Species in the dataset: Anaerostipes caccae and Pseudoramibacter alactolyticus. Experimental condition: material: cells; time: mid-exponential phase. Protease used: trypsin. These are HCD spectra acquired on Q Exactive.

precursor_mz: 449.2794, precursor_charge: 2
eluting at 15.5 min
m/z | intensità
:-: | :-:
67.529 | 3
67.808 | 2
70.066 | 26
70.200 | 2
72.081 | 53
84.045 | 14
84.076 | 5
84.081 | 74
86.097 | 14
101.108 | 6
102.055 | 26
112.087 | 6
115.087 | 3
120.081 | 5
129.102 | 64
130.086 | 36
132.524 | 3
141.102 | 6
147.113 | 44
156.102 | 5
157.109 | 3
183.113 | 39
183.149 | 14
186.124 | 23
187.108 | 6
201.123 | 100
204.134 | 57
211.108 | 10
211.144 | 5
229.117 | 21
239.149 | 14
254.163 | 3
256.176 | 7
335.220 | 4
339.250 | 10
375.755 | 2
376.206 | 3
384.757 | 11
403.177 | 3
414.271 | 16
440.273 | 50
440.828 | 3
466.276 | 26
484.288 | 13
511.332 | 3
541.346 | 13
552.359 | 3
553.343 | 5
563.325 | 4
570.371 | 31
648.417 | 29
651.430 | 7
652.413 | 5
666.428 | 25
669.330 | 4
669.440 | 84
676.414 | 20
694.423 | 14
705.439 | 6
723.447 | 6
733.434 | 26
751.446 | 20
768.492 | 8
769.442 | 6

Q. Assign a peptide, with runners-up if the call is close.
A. EVVRPIGK - 0.99

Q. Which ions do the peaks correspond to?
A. 70.07 [immonium P], 72.08 [immonium V], 84.05 [immonium E-H2O], 84.08 [immonium K-NH3], 86.10 [immonium L/I], 101.11 [immonium K], 102.06 [a1+], 112.09 [immonium R-NH3], 129.10 [y1-H2O+], 130.09 [y1-NH3+], 147.11 [y1+], 183.15 [int(PI-CO)], 186.12 [y2-H2O+], 187.11 [y2-NH3+], 201.12 [a2+], 204.13 [y2+], 211.11 [b2-H2O+], 211.14 [int(PI)], 229.12 [b2+], 254.16 [int(RP)], 256.18 [int(VR)], 335.22 [y6++], 384.76 [y7++], 414.27 [y4+], 440.27 [precursor-H2O++], 466.28 [b4-H2O+], 484.29 [b4+], 553.34 [y5-NH3+], 563.33 [b5-H2O+], 570.37 [y5+], 652.41 [y6-NH3+], 666.43 [a6+], 669.44 [y6+], 676.41 [b6-H2O+], 694.42 [b6+], 723.45 [a7+], 733.43 [b7-H2O+], 751.45 [b7+]

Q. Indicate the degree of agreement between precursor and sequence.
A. Since the calculated m/z is 449.2795, the error works out to -0.1 ppm.

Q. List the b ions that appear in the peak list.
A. b2, b4, b6 and b7.

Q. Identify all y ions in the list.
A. y1, y2, y4, y5, y6 and y7.